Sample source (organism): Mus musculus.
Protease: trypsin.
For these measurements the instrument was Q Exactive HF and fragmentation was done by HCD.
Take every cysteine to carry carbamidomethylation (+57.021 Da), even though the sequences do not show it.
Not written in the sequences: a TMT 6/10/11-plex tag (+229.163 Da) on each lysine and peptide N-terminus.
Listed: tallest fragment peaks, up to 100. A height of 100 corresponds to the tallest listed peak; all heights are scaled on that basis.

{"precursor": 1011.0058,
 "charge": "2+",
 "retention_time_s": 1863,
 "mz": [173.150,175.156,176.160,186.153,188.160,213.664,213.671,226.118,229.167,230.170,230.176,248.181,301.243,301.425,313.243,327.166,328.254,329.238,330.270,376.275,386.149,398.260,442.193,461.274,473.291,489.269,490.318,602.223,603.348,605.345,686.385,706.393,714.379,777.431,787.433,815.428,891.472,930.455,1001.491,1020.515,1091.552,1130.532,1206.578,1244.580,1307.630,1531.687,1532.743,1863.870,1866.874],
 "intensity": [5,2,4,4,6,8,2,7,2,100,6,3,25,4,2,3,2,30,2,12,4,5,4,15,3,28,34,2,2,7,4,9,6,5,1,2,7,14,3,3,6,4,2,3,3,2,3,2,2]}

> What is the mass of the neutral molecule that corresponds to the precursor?
2019.997 Da, i.e. (m/z − 1.00728) × 2.

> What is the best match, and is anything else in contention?
VCPQTDAENATDNK [secure, 99%]

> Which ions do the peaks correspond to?
mz,ion
226.118,int(PQ)
230.170,tag ion
301.243,a1
327.166,int(PQT)
329.238,b1
376.275,y1
386.149,int(CPQ)
442.193,int(PQTD)
461.274,a2
473.291,y2-NH3
489.269,b2
490.318,y2
605.345,y3
686.385,a4
706.393,y4
714.379,b4
777.431,y5
787.433,a5
815.428,b5
891.472,y6
930.455,b6
1001.491,b7
1020.515,y7
1091.552,y8
1130.532,b8
1206.578,y9
1244.580,b9
1307.630,y10
1531.687,b12
1532.743,y12

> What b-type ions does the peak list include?
b1, b2, b4, b5, b6, b7, b8, b9 and b12.

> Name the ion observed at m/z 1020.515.
The peak at m/z 1020.515 is y7: the last 7 residues (ENATDNK), charge 1+.

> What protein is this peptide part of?
Kinesin-like protein KIF21A (Kif21a, Q9QXL2), residues 239 to 252.